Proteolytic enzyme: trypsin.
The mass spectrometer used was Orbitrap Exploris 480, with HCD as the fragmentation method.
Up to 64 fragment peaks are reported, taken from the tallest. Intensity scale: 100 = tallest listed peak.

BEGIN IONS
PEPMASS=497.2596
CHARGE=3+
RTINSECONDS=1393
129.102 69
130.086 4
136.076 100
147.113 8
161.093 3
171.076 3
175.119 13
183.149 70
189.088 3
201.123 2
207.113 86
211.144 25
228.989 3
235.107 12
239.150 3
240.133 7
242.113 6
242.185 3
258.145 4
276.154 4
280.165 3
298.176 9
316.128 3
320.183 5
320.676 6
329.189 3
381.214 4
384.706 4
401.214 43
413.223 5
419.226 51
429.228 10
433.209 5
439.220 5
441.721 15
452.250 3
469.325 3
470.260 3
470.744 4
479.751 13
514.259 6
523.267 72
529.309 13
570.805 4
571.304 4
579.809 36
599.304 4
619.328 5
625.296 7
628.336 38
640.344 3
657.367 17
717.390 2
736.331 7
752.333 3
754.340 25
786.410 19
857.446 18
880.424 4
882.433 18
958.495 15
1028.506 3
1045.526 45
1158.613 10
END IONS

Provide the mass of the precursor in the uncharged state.
The m/z less the proton mass (1.00728), all multiplied by 3, is 1488.757 Da.

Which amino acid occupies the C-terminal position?
Residue: arginine (R).

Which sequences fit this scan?
AYPLSTAEQKPER
Estimated probability: 99%
Other possibilities: none

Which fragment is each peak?
175.119 [y1 +R], 401.214 [y3 +PE], 529.309 [y4 +K], 657.367 [y5 +Q], 329.189 [y5^2], 786.410 [y6 +E], 857.446 [y7 +A], 429.228 [y7^2], 958.495 [y8 +T], 479.751 [y8^2], 1045.526 [y9 +S], 523.267 [y9^2], 1158.613 [y10 +L], 579.809 [y10^2], 628.336 [y11^2 +P], 419.226 [y11^3], 235.107 [b2 +AY], 640.344 [y5-NH3], 320.183 [y5-H2O^2], 320.676 [y5-NH3^2], 384.706 [y6-H2O^2], 470.744 [y8-H2O^2], 1028.506 [y9-NH3], 570.805 [y10-H2O^2], 619.328 [y11-H2O^2], 207.113 [a2], 161.093 [ST-CO internal], 171.076 [ST-H2O internal], 183.149 [PL-CO internal], 189.088 [ST internal], 201.123 [LS internal], 211.144 [PL internal], 280.165 [PLS-H2O internal], 298.176 [PLS internal], 470.260 [PLSTA internal], 599.304 [PLSTAE internal], 136.076 [Y immonium], 571.304 [y10-H2O^2+i]